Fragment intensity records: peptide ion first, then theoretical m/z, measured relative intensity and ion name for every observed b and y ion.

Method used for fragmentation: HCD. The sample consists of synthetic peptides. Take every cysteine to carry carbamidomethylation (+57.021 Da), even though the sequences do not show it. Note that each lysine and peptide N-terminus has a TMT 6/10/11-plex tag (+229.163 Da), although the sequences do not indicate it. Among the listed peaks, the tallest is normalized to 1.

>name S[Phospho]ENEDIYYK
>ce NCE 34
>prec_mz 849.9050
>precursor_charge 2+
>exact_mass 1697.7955
  mz 376.28 intens 1.00 (y1)
  mz 397.17 intens 0.26 (b1)
  mz 526.21 intens 0.03 (b2)
  mz 539.34 intens 0.78 (y2)
  mz 640.25 intens 0.06 (b3)
  mz 702.40 intens 0.72 (y3)
  mz 769.30 intens 0.08 (b4)
  mz 815.49 intens 0.66 (y4)
  mz 884.32 intens 0.21 (b5)
  mz 930.51 intens 0.19 (y5)
  mz 997.41 intens 0.07 (b6)
  mz 1059.56 intens 0.08 (y6)
  mz 1160.47 intens 0.03 (b7)
  mz 1173.60 intens 0.12 (y7)
  mz 1302.64 intens 0.08 (y8)
  mz 1323.53 intens 0.01 (b8)

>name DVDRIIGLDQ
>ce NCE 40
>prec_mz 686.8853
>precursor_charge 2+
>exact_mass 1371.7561
  mz 147.08 intens 0.03 (y1)
  mz 262.10 intens 0.04 (y2)
  mz 345.20 intens 0.30 (b1)
  mz 414.74 intens 0.07 (b5++)
  mz 444.27 intens 0.15 (b2)
  mz 471.28 intens 0.06 (b6++)
  mz 499.80 intens 0.14 (b7++)
  mz 556.34 intens 0.12 (b8++)
  mz 559.29 intens 0.36 (b3)
  mz 613.85 intens 1.00 (b9++)
  mz 715.39 intens 0.04 (b4)
  mz 814.48 intens 0.24 (y7)
  mz 828.48 intens 0.02 (b5)
  mz 929.51 intens 0.04 (y8)
  mz 998.58 intens 0.05 (b7)
  mz 1028.57 intens 0.20 (y9)
  mz 1111.67 intens 0.02 (b8)
  mz 1226.69 intens 0.02 (b9)

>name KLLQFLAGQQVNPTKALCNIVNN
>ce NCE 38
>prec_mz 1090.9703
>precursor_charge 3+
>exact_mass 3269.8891
  mz 133.06 intens 0.05 (y1)
  mz 247.10 intens 0.13 (y2)
  mz 294.22 intens 0.03 (b1++)
  mz 346.17 intens 0.04 (y3)
  mz 350.76 intens 0.05 (b2++)
  mz 407.30 intens 0.18 (b3++)
  mz 471.33 intens 0.65 (b4++)
  mz 544.87 intens 1.00 (b5++)
  mz 587.43 intens 0.38 (b1)
  mz 601.41 intens 0.99 (b6++)
  mz 636.93 intens 0.80 (b7++)
  mz 665.44 intens 0.47 (b8++)
  mz 700.51 intens 0.17 (b2)
  mz 729.47 intens 0.72 (b9++)
  mz 793.50 intens 0.63 (b10++)
  mz 813.60 intens 0.20 (b3)
  mz 843.03 intens 0.14 (b11++)
  mz 900.05 intens 0.14 (b12++)
  mz 941.65 intens 0.26 (b4)
  mz 1088.72 intens 0.23 (b5)
  mz 1177.73 intens 0.08 (b15++)
  mz 1201.81 intens 0.25 (b6)
  mz 1213.25 intens 0.09 (b16++)
  mz 1269.79 intens 0.04 (b17++)
  mz 1272.84 intens 0.18 (b7)
  mz 1329.87 intens 0.10 (b8)
  mz 1406.83 intens 0.08 (b19++)
  mz 1457.92 intens 0.08 (b9)
  mz 1472.81 intens 0.05 (y11)
  mz 1585.98 intens 0.04 (b10)
  mz 1685.05 intens 0.02 (b11)
  mz 1799.09 intens 0.03 (b12)

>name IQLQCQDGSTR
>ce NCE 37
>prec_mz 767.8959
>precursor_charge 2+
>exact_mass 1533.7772
  mz 175.12 intens 0.21 (y1)
  mz 276.17 intens 0.04 (y2)
  mz 343.25 intens 0.33 (b1)
  mz 363.20 intens 0.02 (y3)
  mz 420.22 intens 1.00 (y4)
  mz 471.31 intens 0.40 (b2)
  mz 535.25 intens 0.05 (y5)
  mz 584.40 intens 0.19 (b3)
  mz 663.31 intens 0.04 (y6)
  mz 712.46 intens 0.24 (b4)
  mz 823.34 intens 0.08 (y7)
  mz 872.49 intens 0.07 (b5)
  mz 951.39 intens 0.09 (y8)
  mz 1000.54 intens 0.04 (b6)
  mz 1064.48 intens 0.13 (y9)
  mz 1115.57 intens 0.24 (b7)
  mz 1172.59 intens 0.03 (b8)
  mz 1192.54 intens 0.22 (y10)
  mz 1259.63 intens 0.02 (b9)